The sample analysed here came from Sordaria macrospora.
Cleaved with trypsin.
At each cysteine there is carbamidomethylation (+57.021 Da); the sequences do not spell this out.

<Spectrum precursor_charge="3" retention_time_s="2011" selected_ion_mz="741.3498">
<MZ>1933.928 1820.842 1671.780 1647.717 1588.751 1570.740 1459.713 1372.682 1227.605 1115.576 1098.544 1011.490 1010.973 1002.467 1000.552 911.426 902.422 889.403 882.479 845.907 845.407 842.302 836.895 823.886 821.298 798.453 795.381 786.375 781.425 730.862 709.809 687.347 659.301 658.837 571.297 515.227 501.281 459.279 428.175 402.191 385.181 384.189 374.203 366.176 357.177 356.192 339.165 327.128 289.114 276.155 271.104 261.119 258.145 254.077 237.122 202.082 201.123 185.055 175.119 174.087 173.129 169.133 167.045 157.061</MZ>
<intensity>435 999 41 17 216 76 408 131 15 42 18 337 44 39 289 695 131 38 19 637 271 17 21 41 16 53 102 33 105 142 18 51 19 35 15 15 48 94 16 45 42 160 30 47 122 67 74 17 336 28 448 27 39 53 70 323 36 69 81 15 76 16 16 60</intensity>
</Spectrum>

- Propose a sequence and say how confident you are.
  SNSIMTESGAEDTTPIEAGRR
Match probability: 99%

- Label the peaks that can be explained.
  {"y1 +R": 175.12, "y4 +AGR": 459.28, "y7 +PIE": 798.45, "y9 +TT": 1000.55, "y10 +D": 1115.58, "y13 +GAE": 1372.68, "y14 +S": 1459.71, "y15 +E": 1588.75, "y16^2 +T": 845.41, "y17 +M": 1820.84, "y18 +I": 1933.93, "y19^2 +S": 1010.97, "b2 +SN": 202.08, "b3 +S": 289.11, "y5-NH3": 571.30, "y7-NH3": 781.43, "y8-NH3": 882.48, "y10-NH3": 1098.54, "y11-NH3": 1227.61, "y15-H2O": 1570.74, "y15-NH3^2": 786.38, "y16-H2O": 1671.78, "y16-NH3^2": 836.90, "y17-NH3^2": 902.42, "y19-NH3^2": 1002.47, "b2-NH3": 185.06, "b3-H2O": 271.10, "b4-H2O": 384.19, "b5-H2O": 515.23, "a2": 174.09, "a3": 261.12, "SI-CO internal": 173.13, "SI internal": 201.12}

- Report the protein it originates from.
  Phospholipid metabolism enzyme regulator (SMACR_05517, A0A8S8ZYQ8), residues 364 to 384.